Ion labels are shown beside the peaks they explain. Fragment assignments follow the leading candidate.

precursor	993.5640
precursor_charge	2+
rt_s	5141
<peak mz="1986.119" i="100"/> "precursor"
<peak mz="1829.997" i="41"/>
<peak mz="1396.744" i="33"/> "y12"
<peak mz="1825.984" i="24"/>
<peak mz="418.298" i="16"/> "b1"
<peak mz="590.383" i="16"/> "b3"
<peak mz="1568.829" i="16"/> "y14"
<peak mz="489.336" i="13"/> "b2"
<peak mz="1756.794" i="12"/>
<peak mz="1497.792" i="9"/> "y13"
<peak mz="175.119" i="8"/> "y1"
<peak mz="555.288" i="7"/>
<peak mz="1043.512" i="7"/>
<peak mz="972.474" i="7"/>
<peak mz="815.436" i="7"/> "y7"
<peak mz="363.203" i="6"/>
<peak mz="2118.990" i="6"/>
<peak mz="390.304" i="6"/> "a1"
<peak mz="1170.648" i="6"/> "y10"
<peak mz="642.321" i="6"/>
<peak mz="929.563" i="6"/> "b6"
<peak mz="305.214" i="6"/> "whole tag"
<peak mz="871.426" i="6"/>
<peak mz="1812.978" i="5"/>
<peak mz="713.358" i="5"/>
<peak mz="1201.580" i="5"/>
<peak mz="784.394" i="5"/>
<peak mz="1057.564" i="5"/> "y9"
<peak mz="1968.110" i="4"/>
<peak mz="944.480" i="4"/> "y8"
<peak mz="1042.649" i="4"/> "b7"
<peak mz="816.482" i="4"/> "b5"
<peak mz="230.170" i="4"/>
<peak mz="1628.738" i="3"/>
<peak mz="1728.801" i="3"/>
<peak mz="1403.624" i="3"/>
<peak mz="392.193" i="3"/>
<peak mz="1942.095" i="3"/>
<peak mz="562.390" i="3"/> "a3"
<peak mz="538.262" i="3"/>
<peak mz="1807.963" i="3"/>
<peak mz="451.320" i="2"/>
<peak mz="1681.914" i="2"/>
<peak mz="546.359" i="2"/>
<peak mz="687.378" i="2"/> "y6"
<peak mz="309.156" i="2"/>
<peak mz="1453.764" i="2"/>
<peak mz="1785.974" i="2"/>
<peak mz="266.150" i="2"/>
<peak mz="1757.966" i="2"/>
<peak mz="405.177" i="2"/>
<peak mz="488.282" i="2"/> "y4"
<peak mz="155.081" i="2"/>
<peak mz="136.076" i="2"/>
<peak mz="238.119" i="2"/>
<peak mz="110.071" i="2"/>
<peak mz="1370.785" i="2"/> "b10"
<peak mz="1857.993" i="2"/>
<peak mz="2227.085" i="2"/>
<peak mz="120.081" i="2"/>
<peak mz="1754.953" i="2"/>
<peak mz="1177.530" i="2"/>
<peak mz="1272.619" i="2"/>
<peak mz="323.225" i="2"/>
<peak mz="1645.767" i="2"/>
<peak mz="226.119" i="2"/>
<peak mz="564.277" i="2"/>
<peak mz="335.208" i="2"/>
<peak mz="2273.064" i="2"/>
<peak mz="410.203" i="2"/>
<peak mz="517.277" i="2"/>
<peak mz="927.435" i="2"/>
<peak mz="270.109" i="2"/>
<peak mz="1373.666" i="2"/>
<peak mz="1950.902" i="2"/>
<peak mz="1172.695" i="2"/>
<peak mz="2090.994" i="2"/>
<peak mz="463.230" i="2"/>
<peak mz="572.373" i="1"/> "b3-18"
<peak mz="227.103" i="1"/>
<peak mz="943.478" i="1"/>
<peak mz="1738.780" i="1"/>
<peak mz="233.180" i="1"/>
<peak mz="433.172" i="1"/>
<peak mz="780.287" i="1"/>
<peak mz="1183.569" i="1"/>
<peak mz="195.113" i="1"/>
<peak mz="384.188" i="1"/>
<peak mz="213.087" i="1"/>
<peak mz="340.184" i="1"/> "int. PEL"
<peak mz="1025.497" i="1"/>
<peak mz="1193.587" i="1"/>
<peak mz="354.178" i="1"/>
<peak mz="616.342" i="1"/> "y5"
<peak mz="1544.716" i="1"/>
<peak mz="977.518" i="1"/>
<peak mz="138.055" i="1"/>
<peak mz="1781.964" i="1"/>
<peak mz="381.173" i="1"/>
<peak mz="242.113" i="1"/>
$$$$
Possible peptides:
1) (+304.21)-LATPELLEQAQALER - 99%
Modified residues: a TMTpro tag on the N-terminus; Monoisotopic mass: 1985.1118 Da; Share of listed intensity explained: 51%; Cleavages seen: 11 of 14; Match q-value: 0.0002; Order taken from the database: P4-E5, A12-E14

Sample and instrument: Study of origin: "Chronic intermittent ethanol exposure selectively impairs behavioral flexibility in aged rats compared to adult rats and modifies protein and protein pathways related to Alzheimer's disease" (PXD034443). Species: Rattus norvegicus. Sample conditions: material: hippocampus; time: young adult (8 weeks old at start); tmt mix: ethanol gavage and water gavage rats; fraction: 22. Proteolytic enzyme: trypsin. The measurements were made on Q Exactive HF.